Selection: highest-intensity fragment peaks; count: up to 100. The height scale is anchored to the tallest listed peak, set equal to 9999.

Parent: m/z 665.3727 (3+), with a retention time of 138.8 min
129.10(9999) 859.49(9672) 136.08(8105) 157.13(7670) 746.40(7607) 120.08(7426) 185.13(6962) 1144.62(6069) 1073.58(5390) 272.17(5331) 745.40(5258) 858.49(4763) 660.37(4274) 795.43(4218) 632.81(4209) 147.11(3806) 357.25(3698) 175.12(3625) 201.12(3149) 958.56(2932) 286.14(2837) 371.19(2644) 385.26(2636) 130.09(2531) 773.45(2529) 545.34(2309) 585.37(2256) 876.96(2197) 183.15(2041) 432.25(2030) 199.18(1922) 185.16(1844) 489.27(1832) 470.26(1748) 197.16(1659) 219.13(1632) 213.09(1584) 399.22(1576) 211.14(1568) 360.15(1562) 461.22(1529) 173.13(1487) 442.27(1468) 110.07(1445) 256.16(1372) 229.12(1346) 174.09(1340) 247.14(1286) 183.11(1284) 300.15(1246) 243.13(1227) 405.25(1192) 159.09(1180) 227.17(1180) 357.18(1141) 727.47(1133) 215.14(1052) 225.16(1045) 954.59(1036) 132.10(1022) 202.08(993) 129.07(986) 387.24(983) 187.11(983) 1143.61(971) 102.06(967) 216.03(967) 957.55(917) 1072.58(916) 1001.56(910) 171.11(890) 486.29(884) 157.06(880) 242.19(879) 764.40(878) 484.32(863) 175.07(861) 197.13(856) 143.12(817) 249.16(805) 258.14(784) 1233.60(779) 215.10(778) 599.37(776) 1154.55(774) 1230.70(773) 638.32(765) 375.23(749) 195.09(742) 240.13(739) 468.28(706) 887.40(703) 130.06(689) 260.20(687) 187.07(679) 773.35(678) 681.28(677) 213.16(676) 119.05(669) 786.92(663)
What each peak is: [(147.11, "y1"), (260.20, "y2"), (357.25, "y3"), (486.29, "y4"), (599.37, "y5"), (727.47, "y6"), (954.59, "y8"), (1230.70, "y10"), (795.43, "y13^2+"), (876.96, "y14^2+"), (242.19, "b2"), (405.25, "b3"), (764.40, "b6"), (1154.55, "b9"), (129.10, "y1-H2O"), (130.09, "y1-NH3"), (468.28, "y4-H2O"), (786.92, "y13-NH3^2+"), (225.16, "b2-NH3"), (387.24, "b3-H2O"), (357.18, "int(ENL)"), (360.15, "int(PDF)"), (102.06, "Imm-E"), (120.08, "Imm-F"), (136.08, "Imm-Y")]
Leading candidate: KIYPDFFENLKIEPIK [confident, 99%]
Molecular formula: C97H148N20O25 | Bond coverage: 11 of 15 | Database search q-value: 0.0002 | Observed mass: 1993.096 Da

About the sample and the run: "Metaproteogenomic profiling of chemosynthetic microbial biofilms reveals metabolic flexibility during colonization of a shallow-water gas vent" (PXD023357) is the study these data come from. Enzyme used for proteolysis: trypsin.